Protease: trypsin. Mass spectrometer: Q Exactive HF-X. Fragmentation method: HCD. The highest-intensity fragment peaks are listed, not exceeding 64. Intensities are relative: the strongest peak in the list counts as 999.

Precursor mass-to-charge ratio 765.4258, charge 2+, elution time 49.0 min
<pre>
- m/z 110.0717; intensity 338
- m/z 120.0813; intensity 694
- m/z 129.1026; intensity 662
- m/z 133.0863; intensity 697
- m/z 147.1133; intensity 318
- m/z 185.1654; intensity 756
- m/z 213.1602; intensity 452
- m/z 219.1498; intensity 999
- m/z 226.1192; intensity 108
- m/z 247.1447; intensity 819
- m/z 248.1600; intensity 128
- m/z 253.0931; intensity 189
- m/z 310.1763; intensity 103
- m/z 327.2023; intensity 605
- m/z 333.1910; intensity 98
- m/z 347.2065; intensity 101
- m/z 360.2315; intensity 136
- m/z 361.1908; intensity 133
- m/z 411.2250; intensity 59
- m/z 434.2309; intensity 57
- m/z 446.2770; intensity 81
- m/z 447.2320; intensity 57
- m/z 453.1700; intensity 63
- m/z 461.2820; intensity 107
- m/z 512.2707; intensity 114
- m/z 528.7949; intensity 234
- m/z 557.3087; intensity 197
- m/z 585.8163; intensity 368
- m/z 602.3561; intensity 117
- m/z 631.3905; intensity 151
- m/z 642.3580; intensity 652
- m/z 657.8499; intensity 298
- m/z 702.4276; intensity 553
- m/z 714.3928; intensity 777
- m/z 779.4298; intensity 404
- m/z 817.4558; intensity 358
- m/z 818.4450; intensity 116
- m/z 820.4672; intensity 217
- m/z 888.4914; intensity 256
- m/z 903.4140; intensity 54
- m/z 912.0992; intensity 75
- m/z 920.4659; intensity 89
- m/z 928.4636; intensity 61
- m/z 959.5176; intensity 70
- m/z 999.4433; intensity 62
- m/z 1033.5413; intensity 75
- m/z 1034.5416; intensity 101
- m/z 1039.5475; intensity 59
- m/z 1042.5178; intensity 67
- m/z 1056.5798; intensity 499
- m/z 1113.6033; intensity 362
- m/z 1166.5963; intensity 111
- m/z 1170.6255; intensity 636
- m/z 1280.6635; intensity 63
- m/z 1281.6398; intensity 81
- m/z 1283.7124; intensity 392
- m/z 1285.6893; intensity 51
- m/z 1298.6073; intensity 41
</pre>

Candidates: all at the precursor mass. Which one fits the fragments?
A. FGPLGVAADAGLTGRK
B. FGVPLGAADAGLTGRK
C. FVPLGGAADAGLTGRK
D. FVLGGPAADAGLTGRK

D, which is FVLGGPAADAGLTGRK. Looking at matched b and y ions, we get 10 for A, 10 for B, 12 for C and 16 for D.

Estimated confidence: 99%
Peak assignments:
mz,ion
120.0813,imm. F
129.1026,y1-H2O
147.1133,y1
185.1654,int. VL-CO
213.1602,int. VL
219.1498,a2
226.1192,int. GPA
247.1447,b2
327.2023,int. VLGG
360.2315,b3
461.2820,y4
528.7949,y11++
557.3087,y12++
585.8163,y13++
631.3905,y6
642.3580,b7
702.4276,y7
817.4558,y8
888.4914,y9
1039.5475,y11-NH3
1056.5798,y11
1113.6033,y12
1170.6255,b13
1283.7124,y14